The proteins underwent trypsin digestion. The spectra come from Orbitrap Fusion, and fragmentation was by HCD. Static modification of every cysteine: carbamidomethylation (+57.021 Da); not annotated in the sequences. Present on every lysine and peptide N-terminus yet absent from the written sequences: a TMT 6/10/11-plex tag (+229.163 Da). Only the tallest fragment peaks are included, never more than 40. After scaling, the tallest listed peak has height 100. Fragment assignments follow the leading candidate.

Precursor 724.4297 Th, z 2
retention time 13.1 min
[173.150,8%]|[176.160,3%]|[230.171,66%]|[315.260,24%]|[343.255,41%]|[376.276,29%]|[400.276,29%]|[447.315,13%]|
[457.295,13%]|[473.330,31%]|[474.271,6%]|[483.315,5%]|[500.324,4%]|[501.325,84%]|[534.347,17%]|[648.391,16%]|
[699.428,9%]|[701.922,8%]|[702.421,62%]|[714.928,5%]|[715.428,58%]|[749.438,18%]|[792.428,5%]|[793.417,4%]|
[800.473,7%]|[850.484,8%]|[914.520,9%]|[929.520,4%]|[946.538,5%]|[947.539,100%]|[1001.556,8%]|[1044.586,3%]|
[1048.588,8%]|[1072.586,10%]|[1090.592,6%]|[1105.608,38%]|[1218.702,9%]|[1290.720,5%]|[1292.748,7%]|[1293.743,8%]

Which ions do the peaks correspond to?
230.17 [whole tag]; 315.26 [a1]; 343.26 [b1]; 376.28 [y1]; 400.28 [b2]; 447.32 [y2]; 473.33 [a3]; 474.27 [y7(2+)]; 483.32 [b3-18]; 501.33 [b3]; 534.35 [y3]; 648.39 [y4]; 699.43 [b5]; 715.43 [precursor-18(2+)]; 749.44 [y5]; 800.47 [b6]; 850.48 [y6]; 914.52 [b7]; 929.52 [y7-18]; 947.54 [y7]; 1001.56 [b8]; 1044.59 [a9]; 1048.59 [y8]; 1072.59 [b9]; 1105.61 [y9]

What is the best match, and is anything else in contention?
1) LGTPTTNSAK | high, 99%

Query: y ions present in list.
y1, y2, y3, y4, y5, y6, y7, y8 and y9.